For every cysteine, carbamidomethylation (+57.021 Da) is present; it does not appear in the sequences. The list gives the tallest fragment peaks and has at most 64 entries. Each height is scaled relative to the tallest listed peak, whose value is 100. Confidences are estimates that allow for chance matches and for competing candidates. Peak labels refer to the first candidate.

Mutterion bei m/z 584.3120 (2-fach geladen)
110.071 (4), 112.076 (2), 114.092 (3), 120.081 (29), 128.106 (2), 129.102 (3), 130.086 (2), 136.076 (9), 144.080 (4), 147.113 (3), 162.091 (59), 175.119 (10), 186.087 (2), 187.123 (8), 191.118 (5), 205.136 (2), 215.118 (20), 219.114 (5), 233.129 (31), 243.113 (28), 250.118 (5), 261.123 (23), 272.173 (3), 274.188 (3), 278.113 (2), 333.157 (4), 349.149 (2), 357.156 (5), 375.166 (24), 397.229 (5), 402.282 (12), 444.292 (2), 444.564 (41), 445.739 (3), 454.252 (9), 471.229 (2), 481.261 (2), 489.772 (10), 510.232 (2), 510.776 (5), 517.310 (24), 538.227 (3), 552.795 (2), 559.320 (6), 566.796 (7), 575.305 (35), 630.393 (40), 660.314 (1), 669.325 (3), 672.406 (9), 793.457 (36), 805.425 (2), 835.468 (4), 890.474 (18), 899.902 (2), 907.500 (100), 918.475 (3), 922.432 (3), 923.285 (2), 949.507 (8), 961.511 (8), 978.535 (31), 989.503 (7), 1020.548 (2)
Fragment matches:
- y1 +R, 175.119
- y2 +V, 274.188
- y3 +K, 402.282
- y4 +D, 517.310
- y5 +I, 630.393
- y6 +Y, 793.457
- y6 2+, 397.229
- y7 +N, 907.500
- y7 2+, 454.252
- y8 +A, 978.535
- y8 2+, 489.772
- b2 +[Acetyl]-FA, 261.123
- b3 +N, 375.166
- b4 +Y, 538.227
- y7-NH3, 890.474
- y7-NH3 2+, 445.739
- y8-NH3, 961.511
- y8-NH3 2+, 481.261
- b2-H2O, 243.113
- b3-H2O, 357.156
- a1, 162.091
- a2, 233.129
- a4, 510.232
- prec-H2O 2+, 575.305
- internal AN, 186.087
- internal NY-CO, 250.118
- internal NY, 278.113
- internal ANY, 349.149
- imm. F, 120.081
- imm. Y, 136.076
What it could be:
1) [Acetyl]-FANYIDKVR (0.99)
Mods: acetylation on the N-terminus
Elemental formula: C54H82N14O15
Theoretical neutral mass: 1166.6084 Da
Error: +0.9 ppm
Intensity explained: 76%
Bonds covered: 8 of 8
Precursor neutral mass: 1166.609 Da
Residues the ladder does not order: none

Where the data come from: The sample material stems from Homo sapiens. Protein cleavage by trypsin. The peptide ions were fragmented by HCD.